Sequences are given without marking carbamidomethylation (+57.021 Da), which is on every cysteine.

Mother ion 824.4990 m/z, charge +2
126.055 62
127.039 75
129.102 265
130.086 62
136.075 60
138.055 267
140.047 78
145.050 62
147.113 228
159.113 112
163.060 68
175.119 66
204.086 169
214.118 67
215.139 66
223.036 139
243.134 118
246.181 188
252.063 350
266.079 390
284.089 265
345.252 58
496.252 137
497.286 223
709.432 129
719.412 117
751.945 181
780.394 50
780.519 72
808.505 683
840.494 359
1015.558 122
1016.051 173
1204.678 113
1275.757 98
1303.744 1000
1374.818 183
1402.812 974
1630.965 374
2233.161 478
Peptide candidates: {"RKPDLVVPNGLNVVK": "high, 90%"}
Chemical formula: C74H130N22O20; Mass error: +0.2 ppm; Cleavages seen: 6 of 14; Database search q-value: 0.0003; Measured neutral mass: 1646.983 Da
Ion assignments:
y1-H2O: 129.102
y1-NH3: 130.086
y1: 147.113
int. NV: 214.118
y2: 246.181
y3: 345.252
int. PNGLN: 496.252
b4: 497.286
b6: 709.432
b7: 808.505
y8: 840.494
a12: 1275.757
b12: 1303.744
a13: 1374.818
b13: 1402.812

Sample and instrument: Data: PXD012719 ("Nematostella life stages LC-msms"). The material is from Nematostella vectensis. Digestion enzyme: trypsin. Mass spectrometer used: Q Exactive. Peaks come from MaxQuant's processed lists, in which most multiply charged fragments are given as 1+.